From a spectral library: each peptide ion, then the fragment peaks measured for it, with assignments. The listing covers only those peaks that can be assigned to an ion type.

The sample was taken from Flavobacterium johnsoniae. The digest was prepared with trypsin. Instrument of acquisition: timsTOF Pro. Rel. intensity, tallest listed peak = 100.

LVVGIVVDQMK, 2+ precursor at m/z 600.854
> 213.159 9 <b2>;
> 270.180 23 <internal VGI>;
> 278.153 8 <y2>;
> 369.247 2 <b4>;
> 389.187 7 <y3-NH3>;
> 406.213 10 <y3>;
> 442.228 8 <internal VVDQ>;
> 464.326 3 <b5-H2O>;
> 521.236 15 <y4>;
> 603.285 6 <y5-NH3>;
> 620.305 36 <y5>;
> 702.346 5 <y6-NH3>;
> 719.372 39 <y6>;
> 832.460 14 <y7>;
> 889.480 71 <y8>;
> 988.548 100 <y9>
Certainty: 99%